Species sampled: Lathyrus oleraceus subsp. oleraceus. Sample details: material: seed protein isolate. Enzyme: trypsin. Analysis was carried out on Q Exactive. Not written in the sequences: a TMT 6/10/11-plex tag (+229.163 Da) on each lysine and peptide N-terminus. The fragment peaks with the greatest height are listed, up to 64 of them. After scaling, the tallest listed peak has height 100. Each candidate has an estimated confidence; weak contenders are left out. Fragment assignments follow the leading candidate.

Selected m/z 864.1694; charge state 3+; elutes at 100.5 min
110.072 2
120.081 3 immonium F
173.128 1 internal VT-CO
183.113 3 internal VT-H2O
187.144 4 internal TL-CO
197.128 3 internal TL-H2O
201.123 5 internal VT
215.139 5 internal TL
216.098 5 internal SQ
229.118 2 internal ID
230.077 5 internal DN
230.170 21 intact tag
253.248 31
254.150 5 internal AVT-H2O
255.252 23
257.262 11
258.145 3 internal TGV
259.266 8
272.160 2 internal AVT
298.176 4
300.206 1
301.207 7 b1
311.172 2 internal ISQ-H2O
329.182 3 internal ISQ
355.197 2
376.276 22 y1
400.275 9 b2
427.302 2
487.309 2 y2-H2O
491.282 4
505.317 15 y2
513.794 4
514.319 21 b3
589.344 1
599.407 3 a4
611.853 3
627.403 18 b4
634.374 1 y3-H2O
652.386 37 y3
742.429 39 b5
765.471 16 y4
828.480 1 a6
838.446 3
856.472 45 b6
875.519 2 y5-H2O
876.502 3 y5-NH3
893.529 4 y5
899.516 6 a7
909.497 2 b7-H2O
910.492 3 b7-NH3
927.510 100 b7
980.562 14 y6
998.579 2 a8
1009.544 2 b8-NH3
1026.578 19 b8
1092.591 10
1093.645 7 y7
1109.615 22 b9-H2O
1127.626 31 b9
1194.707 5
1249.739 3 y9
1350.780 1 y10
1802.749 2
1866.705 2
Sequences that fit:
1. AVNIDNAVTLTGVISQIFEK (0.99)
Modified residues: only the fixed ones; Elemental formula: C111[13C]8H198N26[15N]2O35; Monoisotopic mass: 2589.4783 Da; Precursor mass error: +3.1 ppm; Bonds covered: 18 of 19; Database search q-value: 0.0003